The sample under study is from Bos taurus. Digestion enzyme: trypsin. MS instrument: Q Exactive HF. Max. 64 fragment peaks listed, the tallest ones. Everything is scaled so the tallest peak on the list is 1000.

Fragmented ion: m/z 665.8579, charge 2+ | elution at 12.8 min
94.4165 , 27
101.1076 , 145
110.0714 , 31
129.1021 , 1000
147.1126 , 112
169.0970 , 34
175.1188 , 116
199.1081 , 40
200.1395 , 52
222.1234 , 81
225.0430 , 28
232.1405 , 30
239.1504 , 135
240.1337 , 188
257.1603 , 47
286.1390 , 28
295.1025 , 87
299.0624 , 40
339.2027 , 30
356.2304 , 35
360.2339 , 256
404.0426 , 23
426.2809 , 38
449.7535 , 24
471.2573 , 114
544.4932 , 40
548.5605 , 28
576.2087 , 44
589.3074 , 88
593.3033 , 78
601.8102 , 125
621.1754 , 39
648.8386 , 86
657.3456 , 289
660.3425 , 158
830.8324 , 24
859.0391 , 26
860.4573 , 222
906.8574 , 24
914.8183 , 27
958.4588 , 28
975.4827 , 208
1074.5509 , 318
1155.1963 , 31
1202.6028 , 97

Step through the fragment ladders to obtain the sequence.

Precursor m/z 665.8579 at 2+ works out to 1329.701 Da neutral mass.

y series, read from the C-terminus, starting from water plus a proton (19.018):
y1 175.1188: +156.1010 = R
y2 232.1405: +57.0217 = G
y3 360.2339: +128.0934 = K
y5 589.3074: +229.0735 = tentatively D + N, order unknown
y6 660.3425: +71.0351 = A
y8 860.4573: +200.1148 = tentatively L/I + S, or T + V, order unknown
y9 975.4827: +115.0254 = D
y10 1074.5509: +99.0682 = V
y11 1202.6028: +128.0519 = Q
Going from the last y ion to the whole peptide (MH+): 128.11 = K

The b-ion series, read from the N-terminus, with a start of 1.007 (one proton):
b2 257.1603: +256.1530 = tentatively K + Q, order unknown
b3 356.2304: +99.0701 = V
b4 471.2573: +115.0269 = D

Putting the steps together: KQVD<200.1148>A<229.0735>KGR. This is not a full sequence.

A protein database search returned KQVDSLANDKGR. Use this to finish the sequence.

200.1148: SL, 200.116 by calculation
229.0735: ND, 229.070 by calculation
Peptide mass: 1329.700 Da (calculated).

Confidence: secure, 99%
Annotation:
a1 101.1076
y1 175.1188
y2 232.1405
b2-H2O 239.1504
b2-NH3 240.1337
b2 257.1603
b3-NH3 339.2027
b3 356.2304
y3 360.2339
b4 471.2573
y5 589.3074
y11-NH3++ 593.3033
y11++ 601.8102
precursor-NH3++ 657.3456
y6 660.3425
y8 860.4573
y9-NH3 958.4588
y9 975.4827
y10 1074.5509
y11 1202.6028